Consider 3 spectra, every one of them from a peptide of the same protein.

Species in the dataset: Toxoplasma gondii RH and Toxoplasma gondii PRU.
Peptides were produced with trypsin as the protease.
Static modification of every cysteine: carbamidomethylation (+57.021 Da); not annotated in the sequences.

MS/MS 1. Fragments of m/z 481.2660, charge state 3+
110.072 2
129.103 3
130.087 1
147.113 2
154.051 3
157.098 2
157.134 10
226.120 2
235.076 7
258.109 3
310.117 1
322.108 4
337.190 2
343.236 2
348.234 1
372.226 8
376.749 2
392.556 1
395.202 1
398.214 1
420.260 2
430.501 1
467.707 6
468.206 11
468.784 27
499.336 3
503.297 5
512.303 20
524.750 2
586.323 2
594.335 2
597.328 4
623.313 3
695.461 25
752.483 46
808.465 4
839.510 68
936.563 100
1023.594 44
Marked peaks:
y1	147.113
y3	343.236
y4	499.336
y6	695.461
y6++	348.234
y7	752.483
y7++	376.749
y8	839.510
y8++	420.260
y9	936.563
y9++	468.784
y10	1023.594
y10++	512.303
y1-H2O	129.103
y1-NH3	130.087
y10-H2O++	503.297
a2	157.134
internal-SM[Oxidation]	235.076
internal-SM[Oxidation]S	322.108
internal-PSGPVR	594.335
Peptide call: ALSM[Oxidation]SPSGPVRPVK
Reliability: confident, 99%
Next best: none

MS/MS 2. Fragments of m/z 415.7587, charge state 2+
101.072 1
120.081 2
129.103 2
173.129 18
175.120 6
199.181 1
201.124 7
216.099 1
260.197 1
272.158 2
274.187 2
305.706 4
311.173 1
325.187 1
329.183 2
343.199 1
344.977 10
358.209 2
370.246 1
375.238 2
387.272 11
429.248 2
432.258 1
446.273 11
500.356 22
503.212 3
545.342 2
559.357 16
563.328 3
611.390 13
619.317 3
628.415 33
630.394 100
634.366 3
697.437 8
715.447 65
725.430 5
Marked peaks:
y1	175.120
y3	375.238
y4	446.273
y5	559.357
y6	630.394
b2	201.124
b3	272.158
y3-NH3	358.209
y4-NH3	429.248
a2	173.129
internal-ALAS	343.199
Peptide call: TVALASIR
Reliability: confident, 99%
Next best: none
Likely also present: LSQILVR, charge 2, m/z 414.77; its peaks: y2 274.187, b3 329.183, y3 387.272, y4 500.356, y5 628.415, y6 715.447

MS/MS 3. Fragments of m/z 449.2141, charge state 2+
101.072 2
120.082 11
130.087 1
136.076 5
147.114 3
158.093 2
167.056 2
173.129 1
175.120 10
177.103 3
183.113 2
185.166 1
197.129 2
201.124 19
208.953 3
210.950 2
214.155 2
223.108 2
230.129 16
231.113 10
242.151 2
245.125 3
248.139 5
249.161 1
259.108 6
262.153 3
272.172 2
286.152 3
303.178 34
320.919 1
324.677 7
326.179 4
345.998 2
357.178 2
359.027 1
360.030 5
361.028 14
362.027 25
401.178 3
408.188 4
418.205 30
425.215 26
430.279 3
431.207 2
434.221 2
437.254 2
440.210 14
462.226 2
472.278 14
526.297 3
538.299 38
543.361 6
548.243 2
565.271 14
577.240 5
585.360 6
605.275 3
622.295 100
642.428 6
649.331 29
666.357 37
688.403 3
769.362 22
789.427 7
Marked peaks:
y1	175.120
y3	303.178
y4	418.205
y5	565.271
y6	622.295
y7	769.362
y1-NH3	158.093
y3-NH3	286.152
y4-NH3	401.178
y5-NH3	548.243
b2-NH3	259.108
b5-H2O	577.240
a1	101.072
a2	248.139
prec-H2O++	440.210
immonium F	120.082
Peptide call: QFGFDGAR
Reliability: confident, 99%
Next best: none

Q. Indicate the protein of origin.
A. AP2 domain transcription factor AP2V-2 (BN1205_033270, V4ZE20, Toxoplasma gondii).